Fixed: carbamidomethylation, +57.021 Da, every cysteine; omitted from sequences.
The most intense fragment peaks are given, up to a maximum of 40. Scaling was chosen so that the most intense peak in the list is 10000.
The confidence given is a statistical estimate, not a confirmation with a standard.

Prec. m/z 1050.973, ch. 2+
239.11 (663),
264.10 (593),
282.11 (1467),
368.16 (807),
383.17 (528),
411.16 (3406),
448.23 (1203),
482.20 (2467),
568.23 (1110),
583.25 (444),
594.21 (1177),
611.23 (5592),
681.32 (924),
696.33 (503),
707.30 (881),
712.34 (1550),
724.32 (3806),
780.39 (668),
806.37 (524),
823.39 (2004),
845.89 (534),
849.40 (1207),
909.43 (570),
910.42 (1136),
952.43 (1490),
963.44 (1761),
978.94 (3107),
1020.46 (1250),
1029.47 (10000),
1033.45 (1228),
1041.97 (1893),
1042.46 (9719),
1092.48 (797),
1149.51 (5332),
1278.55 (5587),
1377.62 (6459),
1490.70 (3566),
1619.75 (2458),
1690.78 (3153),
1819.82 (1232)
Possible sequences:
#1 (+43.01)-THEAEIVEGENHTYCIR | firm
Mods: carbamylation on the N-terminus; Formula: C87H133N27O32S; Monoisotopic mass: 2099.9331 Da; Intensity explained: 70%; Protein's organism: Homo sapiens; Residues whose order the peaks leave open: T13-Y14, C15-R17
Fragment assignments: 1042.46 [parent-NH3^2+] | 1377.62 [y11] | 1278.55 [y10] | 1149.51 [y9] | 724.32 [b6] | 1490.70 [y12] | 411.16 [b3] | 1690.78 [y14] | 978.94 [y16^2+] | 482.20 [b4] | 1619.75 [y13] | 823.39 [b7] | 1041.97 [parent-H2O^2+] | 963.44 [y7] | 712.34 [y5] | 952.43 [b8] | 1819.82 [y15] | 849.40 [y6] | 448.23 [y3] | 910.42 [y15^2+] | 1092.48 [y8] | 845.89 [y14^2+] | 383.17 [a3] | 696.33 [a6]

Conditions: The biological source of the sample is Homo sapiens. Enzymatic digestion was performed using trypsin. Fragmentation method: HCD.